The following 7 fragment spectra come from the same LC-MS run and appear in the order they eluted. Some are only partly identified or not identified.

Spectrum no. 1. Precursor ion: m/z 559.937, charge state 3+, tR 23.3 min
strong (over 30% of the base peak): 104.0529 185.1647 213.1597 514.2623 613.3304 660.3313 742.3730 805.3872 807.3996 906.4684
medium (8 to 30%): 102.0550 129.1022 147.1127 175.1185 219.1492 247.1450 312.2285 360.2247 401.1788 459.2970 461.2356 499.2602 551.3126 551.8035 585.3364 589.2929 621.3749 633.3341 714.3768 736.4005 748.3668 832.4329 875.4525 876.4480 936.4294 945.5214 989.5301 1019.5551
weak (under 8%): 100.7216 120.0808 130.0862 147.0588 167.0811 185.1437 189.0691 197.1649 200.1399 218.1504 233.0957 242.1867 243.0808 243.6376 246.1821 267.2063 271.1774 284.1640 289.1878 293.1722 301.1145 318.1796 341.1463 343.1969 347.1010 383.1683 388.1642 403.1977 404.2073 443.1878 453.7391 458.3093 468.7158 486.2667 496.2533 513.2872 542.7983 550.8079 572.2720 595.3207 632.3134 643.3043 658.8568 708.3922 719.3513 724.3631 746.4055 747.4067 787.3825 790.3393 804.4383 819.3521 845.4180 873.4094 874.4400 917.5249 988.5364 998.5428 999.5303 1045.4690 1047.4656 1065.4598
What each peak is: y_1 at 147.11 | y_2 at 246.18 | y_3 at 360.22 | y_4 at 459.30 | y_5 at 633.33 | y_6 at 748.37 | y_7 at 805.39 | y_7++ at 403.20 | y_8 at 936.43 | y_8++ at 468.72 | b_3 at 401.18 | b_4 at 514.26 | b_5 at 613.33 | b_6 at 742.37 | b_7 at 873.41 | b_9 at 1045.47 | y_1-H2O at 129.10 | y_1-NH3 at 130.09 | y_3-NH3 at 343.20 | y_7-H2O at 787.38 | y_9-H2O at 1047.47 | b_3-H2O at 383.17 | b_4-H2O at 496.25 | b_5-H2O at 595.32 | b_6-H2O at 724.36 | a_1 at 102.06 | a_4 at 486.27 | a_5 at 585.34 | a_6 at 714.38 | a_7 at 845.42 | int GDC[Propionamide] at 347.10 | int C[Propionamide]VN at 388.16 | Imm-M at 104.05
Best candidate: ERDLVEMGDC[Propionamide]VNVK
Estimated confidence: strong, 90%
Monoisotopic mass: 1676.7862 Da
Cleavages seen: 11 of 13

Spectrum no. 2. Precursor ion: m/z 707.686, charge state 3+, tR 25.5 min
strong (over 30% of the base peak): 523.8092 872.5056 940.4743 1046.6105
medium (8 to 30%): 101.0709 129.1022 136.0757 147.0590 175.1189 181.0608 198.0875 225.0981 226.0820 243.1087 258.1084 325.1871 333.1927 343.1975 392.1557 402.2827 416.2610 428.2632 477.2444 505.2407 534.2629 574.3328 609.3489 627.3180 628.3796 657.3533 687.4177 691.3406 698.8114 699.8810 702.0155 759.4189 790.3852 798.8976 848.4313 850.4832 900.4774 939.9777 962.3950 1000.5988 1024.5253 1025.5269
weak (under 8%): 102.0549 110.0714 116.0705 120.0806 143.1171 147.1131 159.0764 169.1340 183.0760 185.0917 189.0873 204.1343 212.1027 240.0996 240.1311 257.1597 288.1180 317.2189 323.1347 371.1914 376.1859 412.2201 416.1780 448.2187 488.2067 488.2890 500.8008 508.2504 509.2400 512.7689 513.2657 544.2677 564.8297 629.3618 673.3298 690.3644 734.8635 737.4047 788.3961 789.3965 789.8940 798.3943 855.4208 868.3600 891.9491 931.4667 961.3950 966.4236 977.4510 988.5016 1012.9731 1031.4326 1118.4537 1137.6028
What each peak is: y_1 at 147.11 | y_3 at 402.28 | y_5 at 574.33 | y_6 at 687.42 | y_7 at 850.48 | y_8 at 1024.53 | y_8++ at 512.77 | y_9 at 1137.60 | y_13++ at 798.39 | y_16++ at 939.98 | b_2 at 243.11 | y_1-H2O at 129.10 | y_13-H2O++ at 789.40 | y_13-NH3++ at 789.89 | y_16-NH3++ at 931.47 | b_2-H2O at 225.10 | b_2-NH3 at 226.08 | b_3-NH3 at 323.13 | b_5-H2O at 508.25 | b_5-NH3 at 509.24 | b_9-H2O at 966.42 | a_1 at 101.07 | prec-NH3+++ at 702.02 | int PSVQ at 412.22 | Imm-E at 102.05 | Imm-Y at 136.08 | y_8++ isotope at 513.27 | y_13++ isotope at 798.90 | y_8 isotope at 1025.53
Best candidate: QNPSVQNSEIC[Propionamide]YLGDVRK
Estimated confidence: strong, 90%
Monoisotopic mass: 2120.0321 Da
Cleavages seen: 9 of 17

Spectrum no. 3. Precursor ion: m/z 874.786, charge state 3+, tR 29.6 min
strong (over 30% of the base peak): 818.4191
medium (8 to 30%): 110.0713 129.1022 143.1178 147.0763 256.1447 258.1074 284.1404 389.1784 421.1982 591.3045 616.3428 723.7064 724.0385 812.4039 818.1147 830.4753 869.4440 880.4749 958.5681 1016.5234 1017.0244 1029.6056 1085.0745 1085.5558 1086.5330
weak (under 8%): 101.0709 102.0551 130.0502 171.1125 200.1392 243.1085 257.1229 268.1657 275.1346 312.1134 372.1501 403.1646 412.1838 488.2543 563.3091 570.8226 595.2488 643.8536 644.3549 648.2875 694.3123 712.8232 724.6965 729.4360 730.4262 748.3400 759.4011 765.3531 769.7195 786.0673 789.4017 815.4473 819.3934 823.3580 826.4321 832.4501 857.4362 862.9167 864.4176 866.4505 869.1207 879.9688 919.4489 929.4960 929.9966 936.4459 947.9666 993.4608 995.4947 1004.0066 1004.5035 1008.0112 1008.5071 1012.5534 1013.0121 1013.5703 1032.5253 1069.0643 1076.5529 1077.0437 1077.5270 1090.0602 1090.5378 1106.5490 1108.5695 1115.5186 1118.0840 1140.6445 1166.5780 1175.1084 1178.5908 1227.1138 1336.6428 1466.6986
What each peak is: y_1 at 147.08 | y_2 at 275.13 | y_3 at 389.18 | y_4 at 488.25 | y_5 at 616.34 | y_6 at 729.44 | y_7 at 830.48 | y_8 at 958.57 | y_9 at 1029.61 | y_11++ at 643.85 | y_14++ at 815.45 | y_15++ at 879.97 | y_16++ at 929.50 | y_17++ at 1016.52 | b_2 at 171.11 | b_3 at 268.17 | b_5 at 591.30 | b_6 at 765.35 | b_7 at 864.42 | b_8 at 993.46 | b_9 at 1106.55 | b_11 at 1336.64 | b_17++ at 1004.01 | y_1-NH3 at 130.05 | y_2-H2O at 257.12 | y_2-NH3 at 258.11 | y_3-NH3 at 372.15 | y_10-NH3 at 1140.64 | y_10-NH3++ at 570.82 | y_17-NH3++ at 1008.01 | y_18-NH3++ at 1076.55 | b_17-NH3++ at 995.49 | b_19-H2O++ at 1108.57 | a_2 at 143.12 | a_5 at 563.31 | prec-NH3+++ at 869.12 | int C[Propionamide]VE at 403.16 | int PWH at 421.20 | int PWHC[Propionamide] at 595.25 | int PWHC[Propionamide]V at 694.31 | int PWHC[Propionamide]VE at 823.36 | Imm-Q at 101.07 | Imm-E at 102.06 | Imm-H at 110.07 | y_11++ isotope at 644.35 | y_16++ isotope at 930.00 | b_17++ isotope at 1004.50 | y_17-NH3++ isotope at 1008.51
Best candidate: GLPWHC[Propionamide]VELTEEQAKTLKVNQQ
Estimated confidence: strong, 90%
Monoisotopic mass: 2621.3272 Da
Cleavages seen: 17 of 21

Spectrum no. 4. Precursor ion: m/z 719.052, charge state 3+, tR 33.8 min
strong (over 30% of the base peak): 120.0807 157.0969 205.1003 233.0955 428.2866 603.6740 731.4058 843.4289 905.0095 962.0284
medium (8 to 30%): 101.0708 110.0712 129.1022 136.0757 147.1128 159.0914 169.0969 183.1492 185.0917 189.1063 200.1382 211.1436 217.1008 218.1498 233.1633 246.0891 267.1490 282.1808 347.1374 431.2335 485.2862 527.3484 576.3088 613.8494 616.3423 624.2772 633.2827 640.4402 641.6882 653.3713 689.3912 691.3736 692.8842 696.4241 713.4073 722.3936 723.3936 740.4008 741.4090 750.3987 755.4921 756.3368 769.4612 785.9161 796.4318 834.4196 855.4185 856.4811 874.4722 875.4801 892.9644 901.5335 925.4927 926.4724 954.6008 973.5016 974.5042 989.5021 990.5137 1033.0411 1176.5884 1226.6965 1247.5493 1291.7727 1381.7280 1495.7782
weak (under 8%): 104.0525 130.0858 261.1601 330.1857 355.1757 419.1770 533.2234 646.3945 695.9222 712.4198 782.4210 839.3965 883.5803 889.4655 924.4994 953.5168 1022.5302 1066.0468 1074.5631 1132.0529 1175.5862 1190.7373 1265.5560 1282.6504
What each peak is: y_1 at 147.11 | y_2 at 218.15 | y_4 at 428.29 | y_5 at 527.35 | y_6 at 640.44 | y_9 at 954.60 | y_11 at 1190.74 | y_12 at 1291.77 | y_12++ at 646.39 | y_13++ at 695.92 | y_14++ at 769.46 | y_15++ at 856.48 | y_16++ at 905.01 | y_16+++ at 603.67 | y_17++ at 962.03 | y_17+++ at 641.69 | b_2 at 233.10 | b_3 at 347.14 | y_1-H2O at 129.10 | y_1-NH3 at 130.09 | y_2-H2O at 200.14 | y_17-NH3++ at 953.52 | b_15-H2O++ at 855.42 | a_2 at 205.10 | int PLA at 282.18 | int PC[Propionamide]F at 419.18 | Imm-M at 104.05 | Imm-H at 110.07 | Imm-F at 120.08 | y_13++ isotope at 696.42
Best candidate: TMNPC[Propionamide]FVTHVAKDLVPLAK
Estimated confidence: strong, 90%
Monoisotopic mass: 2154.1330 Da
Cleavages seen: 13 of 18

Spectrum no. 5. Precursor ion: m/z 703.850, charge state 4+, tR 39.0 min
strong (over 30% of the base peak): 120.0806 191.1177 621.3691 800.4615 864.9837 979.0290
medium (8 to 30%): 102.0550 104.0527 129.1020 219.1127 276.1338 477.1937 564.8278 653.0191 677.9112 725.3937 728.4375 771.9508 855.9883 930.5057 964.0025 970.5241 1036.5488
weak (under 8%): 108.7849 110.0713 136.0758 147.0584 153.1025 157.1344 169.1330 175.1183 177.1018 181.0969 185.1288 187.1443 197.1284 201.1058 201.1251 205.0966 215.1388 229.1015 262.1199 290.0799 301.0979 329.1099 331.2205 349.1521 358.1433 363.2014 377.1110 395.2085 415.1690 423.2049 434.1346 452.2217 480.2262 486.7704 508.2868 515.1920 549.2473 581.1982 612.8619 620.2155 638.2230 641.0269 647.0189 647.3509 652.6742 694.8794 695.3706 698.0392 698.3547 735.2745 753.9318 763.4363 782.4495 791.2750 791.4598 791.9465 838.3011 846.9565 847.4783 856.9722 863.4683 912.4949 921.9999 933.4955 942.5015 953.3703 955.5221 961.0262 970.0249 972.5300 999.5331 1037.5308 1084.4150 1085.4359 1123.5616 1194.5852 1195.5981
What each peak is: y_1 at 175.12 | y_2 at 331.22 | y_8++ at 508.29 | y_9++ at 564.83 | y_10++ at 621.37 | y_11++ at 677.91 | y_12++ at 728.44 | y_13++ at 771.95 | y_14++ at 800.46 | y_15++ at 864.98 | y_16++ at 930.51 | y_17++ at 979.03 | y_17+++ at 653.02 | y_18++ at 1036.55 | y_19++ at 1123.56 | y_21++ at 1195.60 | b_2 at 219.11 | b_3 at 276.13 | b_4 at 423.20 | b_5 at 480.23 | b_9 at 953.37 | b_10 at 1084.42 | y_10-NH3++ at 612.86 | y_13-NH3++ at 763.44 | y_14-H2O++ at 791.46 | y_14-NH3++ at 791.95 | y_15-H2O++ at 855.99 | y_16-NH3++ at 922.00 | y_17-H2O++ at 970.02 | y_17-NH3++ at 970.52 | b_2-H2O at 201.11 | b_6-H2O at 549.25 | a_2 at 191.12 | a_4 at 395.21 | int FG-CO at 177.10 | int TI-CO at 187.14 | int TI-H2O at 197.13 | int FG at 205.10 | int TI at 215.14 | int PM at 229.10 | int GFG at 262.12 | int C[Propionamide]D at 290.08 | int GFGS at 349.15 | int PME at 358.14 | int SC[Propionamide]D at 377.11 | int GSC[Propionamide]D at 434.13 | Imm-E at 102.06 | Imm-M at 104.05 | Imm-F at 120.08
Best candidate: AFGFGSC[Propionamide]DPMEGSTIIINAEKLERR
Estimated confidence: strong, 90%
Monoisotopic mass: 2811.3684 Da
Cleavages seen: 18 of 24

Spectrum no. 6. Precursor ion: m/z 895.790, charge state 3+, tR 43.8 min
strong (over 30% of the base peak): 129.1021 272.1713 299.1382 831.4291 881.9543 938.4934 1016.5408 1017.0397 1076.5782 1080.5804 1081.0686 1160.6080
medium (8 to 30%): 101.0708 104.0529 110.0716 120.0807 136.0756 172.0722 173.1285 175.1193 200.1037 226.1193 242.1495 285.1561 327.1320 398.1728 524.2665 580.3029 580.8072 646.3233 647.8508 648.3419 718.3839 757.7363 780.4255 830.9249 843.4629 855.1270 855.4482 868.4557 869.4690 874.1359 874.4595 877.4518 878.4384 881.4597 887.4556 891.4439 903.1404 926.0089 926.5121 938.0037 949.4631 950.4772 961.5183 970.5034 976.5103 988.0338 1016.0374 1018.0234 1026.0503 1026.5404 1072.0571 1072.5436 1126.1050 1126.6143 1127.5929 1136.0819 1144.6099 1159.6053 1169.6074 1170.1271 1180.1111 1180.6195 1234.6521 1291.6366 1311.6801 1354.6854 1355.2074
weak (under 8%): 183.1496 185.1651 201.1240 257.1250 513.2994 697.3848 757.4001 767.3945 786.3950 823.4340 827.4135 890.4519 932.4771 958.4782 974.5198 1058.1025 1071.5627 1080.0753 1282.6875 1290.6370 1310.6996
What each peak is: y_1 at 175.12 | y_12++ at 718.38 | y_14++ at 831.43 | y_15++ at 881.95 | y_16++ at 938.49 | y_17++ at 988.03 | y_18++ at 1016.54 | y_19++ at 1080.58 | y_20++ at 1144.61 | y_21++ at 1180.11 | b_2 at 327.13 | b_3 at 398.17 | y_19-H2O++ at 1071.56 | y_19-NH3++ at 1072.06 | y_20-NH3++ at 1136.08 | a_2 at 299.14 | Imm-Q at 101.07 | Imm-M at 104.05 | Imm-F at 120.08 | Imm-Y at 136.08 | y_18++ isotope at 1017.04 | y_21++ isotope at 1180.62
Best candidate: YYAQQGVITPEMEFVAIREN[Deamidated]LGR
Estimated confidence: moderate, 65%

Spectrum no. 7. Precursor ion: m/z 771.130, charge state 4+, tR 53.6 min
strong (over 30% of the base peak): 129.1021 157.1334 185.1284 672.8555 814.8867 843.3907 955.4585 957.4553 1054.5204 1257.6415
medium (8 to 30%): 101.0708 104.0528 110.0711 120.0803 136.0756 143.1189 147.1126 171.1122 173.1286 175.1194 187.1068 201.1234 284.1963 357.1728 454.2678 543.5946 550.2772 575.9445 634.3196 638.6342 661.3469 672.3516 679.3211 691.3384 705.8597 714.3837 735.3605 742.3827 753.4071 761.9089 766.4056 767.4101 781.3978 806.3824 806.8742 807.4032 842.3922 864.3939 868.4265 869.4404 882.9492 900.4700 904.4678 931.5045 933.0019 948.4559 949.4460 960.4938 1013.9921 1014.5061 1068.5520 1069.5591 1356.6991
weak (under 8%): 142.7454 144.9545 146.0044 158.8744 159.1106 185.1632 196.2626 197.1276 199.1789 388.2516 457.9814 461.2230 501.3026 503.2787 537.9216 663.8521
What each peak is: y_1 at 147.11 | y_3++ at 159.11 | y_4 at 388.25 | y_5 at 503.28 | y_6 at 634.32 | y_7 at 781.40 | y_8 at 868.43 | y_9 at 955.46 | y_10 at 1054.52 | y_24+++ at 842.39 | b_3 at 357.17 | b_15++ at 814.89 | b_15+++ at 543.59 | b_16+++ at 575.94 | b_18++ at 957.46 | b_18+++ at 638.63 | b_19++ at 1013.99 | y_1-H2O at 129.10 | y_2-NH3 at 201.12 | b_13-H2O++ at 691.34 | b_15-NH3++ at 806.38 | b_18-H2O++ at 948.46 | a_1 at 101.07 | int VA-CO at 143.12 | int LA-CO at 157.13 | int VA at 171.11 | int LA at 185.13 | int VS at 187.11 | Imm-M at 104.05 | Imm-F at 120.08
Best candidate: QDLAKDKVAPMAMNDPMGIVSSFMDAVAK selected as M+1
Estimated confidence: very strong, 99%
Monoisotopic mass: 3079.4851 Da
Cleavages seen: 14 of 28

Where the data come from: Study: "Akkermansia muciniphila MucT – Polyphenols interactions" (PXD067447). The material is from Akkermansia muciniphila ATCC BAA-835. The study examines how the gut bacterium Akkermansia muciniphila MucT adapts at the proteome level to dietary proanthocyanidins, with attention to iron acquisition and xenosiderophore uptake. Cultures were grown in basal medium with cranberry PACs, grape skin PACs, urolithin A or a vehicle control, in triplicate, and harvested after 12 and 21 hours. The sample: strain: MucT (ATCC BAA-835); material: cells; medium: basal medium; treatment: vehicle control; time: 12 h. The proteins underwent trypsin digestion. Measured on Orbitrap Exploris 480 (HCD).